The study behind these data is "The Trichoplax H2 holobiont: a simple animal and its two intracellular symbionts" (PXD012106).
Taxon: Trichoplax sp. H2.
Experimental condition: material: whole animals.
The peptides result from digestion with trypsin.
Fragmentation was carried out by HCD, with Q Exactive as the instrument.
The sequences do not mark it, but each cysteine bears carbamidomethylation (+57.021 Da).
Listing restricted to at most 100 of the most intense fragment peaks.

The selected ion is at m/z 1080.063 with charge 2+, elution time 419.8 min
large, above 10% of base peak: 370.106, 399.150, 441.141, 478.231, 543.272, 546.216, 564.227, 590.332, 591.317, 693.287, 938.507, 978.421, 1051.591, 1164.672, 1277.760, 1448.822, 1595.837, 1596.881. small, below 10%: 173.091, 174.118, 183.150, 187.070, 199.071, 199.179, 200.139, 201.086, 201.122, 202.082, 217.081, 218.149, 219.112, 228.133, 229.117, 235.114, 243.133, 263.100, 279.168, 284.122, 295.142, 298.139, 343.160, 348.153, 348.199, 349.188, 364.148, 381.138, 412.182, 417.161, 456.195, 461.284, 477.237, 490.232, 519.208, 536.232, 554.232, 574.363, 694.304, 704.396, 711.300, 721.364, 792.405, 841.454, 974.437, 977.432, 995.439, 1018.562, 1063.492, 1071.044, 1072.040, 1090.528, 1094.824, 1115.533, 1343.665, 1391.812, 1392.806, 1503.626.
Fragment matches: 218.149 y2; 349.188 y3; 478.231 y4; 591.317 y5; 704.396 y6; 841.454 y7; 938.507 y8; 1051.591 y9; 1164.672 y10; 1277.760 y11; 1391.812 y12; 1448.822 y13; 201.086 b2; 417.161 b4; 564.227 b5; 711.300 b6; 995.439 b9; 200.139 y2-H2O; 201.122 y2-NH3; 284.122 b3-H2O; 399.150 b4-H2O; 546.216 b5-H2O; 693.287 b6-H2O; 977.432 b9-H2O; 978.421 b9-NH3; 1090.528 b10-H2O; 173.091 a2; 536.232 a5; 1071.044 parent-H2O++; 199.071 int TD-H2O; 217.081 int TD; 228.133 int NL; 243.133 int IE; 263.100 int DF; 295.142 int FF; 348.199 int LPH; 364.148 int TDF; 461.284 int LLPH; 721.364 int PHLIEM; 1392.806 y12 M+1
Shortlist:
#1 EATDFFGNLLLPHLIEMAK, probability 99%
PTMs: none; Molecular formula: C100H155N23O28S; Matched intensity: 65%; Cleavages seen: 15 of 18; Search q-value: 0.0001; Observed mass: 2158.111 Da